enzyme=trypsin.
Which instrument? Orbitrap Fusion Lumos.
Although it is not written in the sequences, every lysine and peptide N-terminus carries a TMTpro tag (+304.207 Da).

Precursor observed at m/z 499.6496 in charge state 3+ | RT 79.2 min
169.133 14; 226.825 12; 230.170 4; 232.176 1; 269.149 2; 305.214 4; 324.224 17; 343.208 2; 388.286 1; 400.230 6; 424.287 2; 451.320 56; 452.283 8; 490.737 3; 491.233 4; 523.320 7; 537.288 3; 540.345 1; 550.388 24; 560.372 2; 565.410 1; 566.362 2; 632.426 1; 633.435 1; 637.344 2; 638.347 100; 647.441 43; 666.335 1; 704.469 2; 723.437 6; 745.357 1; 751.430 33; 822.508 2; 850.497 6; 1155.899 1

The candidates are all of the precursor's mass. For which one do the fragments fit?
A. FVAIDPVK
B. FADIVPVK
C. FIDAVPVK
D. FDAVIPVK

B - FADIVPVK. Matched b and y ions per candidate: 6 for A, 9 for B, 7 for C and 7 for D.

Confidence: 99%
Peak annotations: b3 638.347 | y1 451.320 | y3 647.441 | b4 751.430 | y2 550.388 | y3 2+ 324.224 | b1 452.283 | b2 523.320 | b5 850.497 | a4 723.437 | cleaved tag 305.214 | a1 424.287 | a5 822.508